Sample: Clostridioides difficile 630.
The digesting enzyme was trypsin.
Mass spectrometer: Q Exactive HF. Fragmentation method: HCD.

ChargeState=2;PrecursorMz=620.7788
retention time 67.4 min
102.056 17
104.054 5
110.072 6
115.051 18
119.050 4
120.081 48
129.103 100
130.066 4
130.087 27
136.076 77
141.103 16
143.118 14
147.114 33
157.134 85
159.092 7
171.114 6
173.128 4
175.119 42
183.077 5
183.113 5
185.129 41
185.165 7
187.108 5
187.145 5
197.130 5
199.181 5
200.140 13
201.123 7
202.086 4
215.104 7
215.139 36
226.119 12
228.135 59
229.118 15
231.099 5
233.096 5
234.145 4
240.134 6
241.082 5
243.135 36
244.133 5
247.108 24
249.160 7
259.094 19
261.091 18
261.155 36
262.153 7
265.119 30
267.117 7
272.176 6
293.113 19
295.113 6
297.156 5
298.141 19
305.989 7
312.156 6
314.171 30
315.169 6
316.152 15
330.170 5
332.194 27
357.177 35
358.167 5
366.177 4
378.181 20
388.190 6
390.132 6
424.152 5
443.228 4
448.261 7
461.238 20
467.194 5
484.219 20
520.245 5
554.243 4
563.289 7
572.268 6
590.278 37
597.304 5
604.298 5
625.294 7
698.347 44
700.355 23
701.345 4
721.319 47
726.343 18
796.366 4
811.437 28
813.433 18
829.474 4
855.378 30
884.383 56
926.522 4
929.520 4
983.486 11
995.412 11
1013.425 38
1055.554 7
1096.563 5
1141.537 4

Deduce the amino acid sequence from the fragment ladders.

Precursor m/z = 620.7788, charge = 2+, neutral mass = 1239.543 Da.

y ladder, starting at 19.018 for water plus a proton, read from the C-terminus:
y1 147.114: +128.096 = K
y2 261.155: +114.041 = N
y3 332.194: +71.039 = A
y4 461.238: +129.044 = E
y5 590.278: +129.040 = E
y6 721.319: +131.041 = M
y7 884.383: +163.064 = Y
y8 1013.425: +129.042 = E
Last y ion to whole peptide (MH+): 227.13 = a gap consistent with A + R, or L/I + N, or Q + V

With a proton (1.007) as the starting point, the b ladder from the N-terminus reads:
b 115.051: +114.044 = a gap consistent with N, or G + G
b 228.135: +113.084 = L/I
b 357.177: +129.042 = E
b 520.245: +163.068 = Y

Together the steps give [114.044 Da]LEYMEEANK, with each open stretch written as its mass. Mass does not tell L from I, so L stands for either.

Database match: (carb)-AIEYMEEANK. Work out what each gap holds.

114.044 Da is (carb)-A, whose residues add up to 114.043.
The whole peptide comes to 1239.544 Da, against 1239.543 measured.

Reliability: 0.90
Fragment annotation:
102.06 → imm E
104.05 → imm M
115.05 → b1
129.10 → y1-H2O
130.09 → y1-NH3
136.08 → imm Y
147.11 → y1
200.14 → a2
228.14 → b2
244.13 → y2-NH3
261.16 → y2
315.17 → y3-NH3
332.19 → y3
357.18 → b3
390.13 → internal-MEE
424.15 → internal-EYM
443.23 → y4-H2O
461.24 → y4
520.25 → b4
572.27 → y5-H2O
590.28 → y5
721.32 → y6
884.38 → y7
995.41 → y8-H2O
1013.43 → y8